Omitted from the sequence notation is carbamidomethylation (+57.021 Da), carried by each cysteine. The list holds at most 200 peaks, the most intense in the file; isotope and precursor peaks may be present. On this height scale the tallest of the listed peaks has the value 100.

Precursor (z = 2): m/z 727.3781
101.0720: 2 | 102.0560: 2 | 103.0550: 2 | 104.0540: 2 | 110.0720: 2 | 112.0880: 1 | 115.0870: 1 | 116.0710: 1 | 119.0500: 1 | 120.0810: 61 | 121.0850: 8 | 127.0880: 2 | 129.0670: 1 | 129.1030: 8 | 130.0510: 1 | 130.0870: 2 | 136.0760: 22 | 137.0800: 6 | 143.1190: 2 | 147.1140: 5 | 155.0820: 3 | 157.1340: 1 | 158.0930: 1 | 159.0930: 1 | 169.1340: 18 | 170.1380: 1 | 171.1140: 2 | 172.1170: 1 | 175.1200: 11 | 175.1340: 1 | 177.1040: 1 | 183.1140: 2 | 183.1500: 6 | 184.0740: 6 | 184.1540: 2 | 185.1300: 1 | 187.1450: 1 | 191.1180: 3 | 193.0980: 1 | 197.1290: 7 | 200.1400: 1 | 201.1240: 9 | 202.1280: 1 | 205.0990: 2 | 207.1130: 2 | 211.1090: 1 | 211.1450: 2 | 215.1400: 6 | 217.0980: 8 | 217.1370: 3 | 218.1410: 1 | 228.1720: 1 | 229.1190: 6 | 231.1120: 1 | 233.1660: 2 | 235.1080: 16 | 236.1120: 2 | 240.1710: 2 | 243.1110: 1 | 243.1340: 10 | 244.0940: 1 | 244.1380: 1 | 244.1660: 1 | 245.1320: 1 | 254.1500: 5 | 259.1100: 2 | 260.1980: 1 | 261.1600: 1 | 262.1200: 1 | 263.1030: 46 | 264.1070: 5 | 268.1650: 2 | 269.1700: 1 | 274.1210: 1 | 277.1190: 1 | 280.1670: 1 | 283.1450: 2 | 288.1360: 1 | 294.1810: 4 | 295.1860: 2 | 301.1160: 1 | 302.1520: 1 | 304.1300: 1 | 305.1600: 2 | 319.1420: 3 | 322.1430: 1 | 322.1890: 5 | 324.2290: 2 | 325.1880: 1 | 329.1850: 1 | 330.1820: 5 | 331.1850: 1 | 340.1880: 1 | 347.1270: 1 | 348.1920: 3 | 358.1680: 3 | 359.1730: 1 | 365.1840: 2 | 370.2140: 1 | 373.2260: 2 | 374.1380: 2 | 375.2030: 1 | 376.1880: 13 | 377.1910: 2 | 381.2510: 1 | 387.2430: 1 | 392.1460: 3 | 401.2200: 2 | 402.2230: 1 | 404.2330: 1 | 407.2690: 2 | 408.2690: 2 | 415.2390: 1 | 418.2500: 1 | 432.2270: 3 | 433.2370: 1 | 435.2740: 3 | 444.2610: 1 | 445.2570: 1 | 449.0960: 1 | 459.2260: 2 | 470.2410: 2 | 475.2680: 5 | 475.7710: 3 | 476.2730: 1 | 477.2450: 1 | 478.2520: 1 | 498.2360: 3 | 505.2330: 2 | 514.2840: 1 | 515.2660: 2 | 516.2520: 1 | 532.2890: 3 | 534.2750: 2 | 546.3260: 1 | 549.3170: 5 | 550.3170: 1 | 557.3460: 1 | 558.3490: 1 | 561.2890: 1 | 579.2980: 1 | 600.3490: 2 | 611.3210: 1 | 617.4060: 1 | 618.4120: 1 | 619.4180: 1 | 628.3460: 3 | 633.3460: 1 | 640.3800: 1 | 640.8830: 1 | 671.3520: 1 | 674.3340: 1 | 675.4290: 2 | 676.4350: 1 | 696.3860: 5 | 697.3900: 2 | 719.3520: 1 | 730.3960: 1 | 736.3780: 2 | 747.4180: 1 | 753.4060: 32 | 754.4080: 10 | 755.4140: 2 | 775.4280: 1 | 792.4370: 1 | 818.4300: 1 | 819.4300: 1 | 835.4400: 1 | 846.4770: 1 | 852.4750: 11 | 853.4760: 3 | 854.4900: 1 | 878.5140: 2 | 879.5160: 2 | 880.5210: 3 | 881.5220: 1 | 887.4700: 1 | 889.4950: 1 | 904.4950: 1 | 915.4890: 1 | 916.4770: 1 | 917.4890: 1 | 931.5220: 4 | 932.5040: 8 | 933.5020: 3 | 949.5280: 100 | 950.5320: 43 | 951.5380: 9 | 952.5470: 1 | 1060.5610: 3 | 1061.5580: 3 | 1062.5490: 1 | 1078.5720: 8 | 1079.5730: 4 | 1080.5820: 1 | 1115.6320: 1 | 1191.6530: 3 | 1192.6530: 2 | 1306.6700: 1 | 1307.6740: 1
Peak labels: 175.12 y1, 322.19 y2, 435.27 y3, 549.32 y4, 696.39 y5, 753.41 y6, 852.48 y7, 949.53 y8, 475.27 y8 2+, 1078.57 y9, 1191.65 y10, 263.10 b2, 376.19 b3, 505.23 b4, 158.09 y1-NH3, 305.16 y2-NH3, 418.25 y3-NH3, 532.29 y4-NH3, 736.38 y6-NH3, 932.50 y8-NH3, 1060.56 y9-H2O, 235.11 a2, 348.19 a3, 169.13 internal PV-CO, 177.10 internal GF-CO, 197.13 internal PV, 201.12 internal DL-CO, 205.10 internal GF, 215.14 internal LE-CO, 229.12 internal DL, 233.17 internal LF-CO, 243.13 internal LE, 254.15 internal PVG, 261.16 internal LF, 262.12 internal FN, 319.14 internal GFN, 340.19 internal LEP, 375.20 internal FNL, 401.22 internal PVGF, 432.23 internal GFNL, 515.27 internal PVGFN, 628.35 internal PVGFNL, 102.06 imm. E, 112.09 imm. R-NH3, 120.08 imm. F, 121.09 imm. F isotope, 170.14 internal PV-CO isotope, 202.13 internal DL-CO isotope, 236.11 a2 isotope, 244.14 internal LE isotope, 264.11 b2 isotope, 377.19 b3 isotope, 475.77 y8 2+ isotope, 476.27 y8 2+ 2nd isotope, 550.32 y4 isotope, 697.39 y5 isotope, 754.41 y6 isotope, 755.41 y6 2nd isotope, 853.48 y7 isotope, 933.50 y8-NH3 isotope, 950.53 y8 isotope, 951.54 y8 2nd isotope, 952.55 y8 3rd isotope, 1061.56 y9-H2O isotope, 1079.57 y9 isotope, 1080.58 y9 2nd isotope, 1192.65 y10 isotope
Candidate: FDLEPVGFNLFR 99%
Precursor error: +1.0 ppm
Intensity explained: 71%
Observed mass: 1452.742 Da
Order not fixed by the main ion series: F1-D2

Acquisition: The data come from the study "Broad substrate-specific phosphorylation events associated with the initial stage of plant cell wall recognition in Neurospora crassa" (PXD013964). The sample under study is from Neurospora crassa. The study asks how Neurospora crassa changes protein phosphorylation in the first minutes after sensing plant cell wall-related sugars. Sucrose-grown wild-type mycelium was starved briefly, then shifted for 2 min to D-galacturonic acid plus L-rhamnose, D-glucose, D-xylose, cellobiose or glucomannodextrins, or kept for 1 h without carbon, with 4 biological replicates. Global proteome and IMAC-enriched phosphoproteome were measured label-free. The sample: strain: FGSC 2489; genotype: wild type; medium: Vogel's salts, pre-grown on 2% sucrose; treatment: D-xylose; dose: 2 mM; time: 2 minute. Cleavage enzyme: trypsin. Acquisition instrument: Q Exactive.